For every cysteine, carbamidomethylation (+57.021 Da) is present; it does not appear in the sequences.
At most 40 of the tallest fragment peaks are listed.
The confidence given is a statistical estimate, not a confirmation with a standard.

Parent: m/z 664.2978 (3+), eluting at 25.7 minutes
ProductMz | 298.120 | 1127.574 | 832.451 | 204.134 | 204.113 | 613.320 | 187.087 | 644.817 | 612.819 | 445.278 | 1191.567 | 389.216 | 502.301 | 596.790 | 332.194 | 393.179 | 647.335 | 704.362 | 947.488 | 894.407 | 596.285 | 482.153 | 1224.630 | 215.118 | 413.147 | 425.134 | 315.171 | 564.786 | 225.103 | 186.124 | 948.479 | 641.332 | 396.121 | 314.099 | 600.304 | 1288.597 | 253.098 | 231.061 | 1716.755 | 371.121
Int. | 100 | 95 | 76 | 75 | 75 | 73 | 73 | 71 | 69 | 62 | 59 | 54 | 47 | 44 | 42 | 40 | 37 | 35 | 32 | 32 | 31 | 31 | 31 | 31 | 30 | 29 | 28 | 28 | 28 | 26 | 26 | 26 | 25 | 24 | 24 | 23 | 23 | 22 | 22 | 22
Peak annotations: nothing assigned
Candidates: unidentified
Precursor neutral mass: 1989.872 Da

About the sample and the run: The sample under study is from Homo sapiens. Experimental condition: material: cells (anti-HA immunoprecipitate); genotype: HA-iRhom2 wild type; treatment: GFP control; medium: DMEM high glucose with 10% FBS; extract: anti-HA pull-down, on-bead tryptic digest. Enzyme used for proteolysis: trypsin. Instrument: Q Exactive (fragmentation by HCD).